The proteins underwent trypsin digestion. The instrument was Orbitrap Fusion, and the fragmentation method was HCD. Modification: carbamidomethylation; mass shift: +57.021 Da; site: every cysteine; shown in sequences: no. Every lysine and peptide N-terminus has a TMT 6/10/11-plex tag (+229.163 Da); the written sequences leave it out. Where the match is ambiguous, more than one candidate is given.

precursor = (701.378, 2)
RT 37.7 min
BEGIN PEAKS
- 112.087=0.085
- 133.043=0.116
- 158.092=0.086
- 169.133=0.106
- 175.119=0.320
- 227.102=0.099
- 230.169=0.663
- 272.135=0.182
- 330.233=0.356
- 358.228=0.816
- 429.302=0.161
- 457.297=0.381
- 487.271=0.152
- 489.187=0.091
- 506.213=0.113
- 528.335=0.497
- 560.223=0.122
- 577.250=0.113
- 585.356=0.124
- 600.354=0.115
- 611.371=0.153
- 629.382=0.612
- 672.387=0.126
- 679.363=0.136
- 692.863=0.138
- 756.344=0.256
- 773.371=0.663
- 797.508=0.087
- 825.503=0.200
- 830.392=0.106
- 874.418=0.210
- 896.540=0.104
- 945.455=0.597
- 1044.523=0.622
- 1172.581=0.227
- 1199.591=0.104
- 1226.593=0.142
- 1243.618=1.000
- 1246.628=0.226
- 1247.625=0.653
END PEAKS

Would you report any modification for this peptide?
None.

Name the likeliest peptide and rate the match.
QVATPVAGCNR - 99%

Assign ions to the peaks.
b1 = 358.228; y7 = 773.371; whole tag = 230.169; y10 = 1044.523; b4 = 629.382; y9 = 945.455; b3 = 528.335; b2 = 457.297; a1 = 330.233; y1 = 175.119; y7-NH3 = 756.344; y8 = 874.418; b6 = 825.503; y2-NH3 = 272.135; a2 = 429.302; b4-H2O = 611.371; precursor-NH3++ = 692.863; y5-NH3 = 560.223; immonium C(cam) = 133.043; y4 = 506.213; y5 = 577.250; b7 = 896.540; y4-NH3 = 489.187; a6 = 797.508; y1-NH3 = 158.092; immonium R-NH3 = 112.087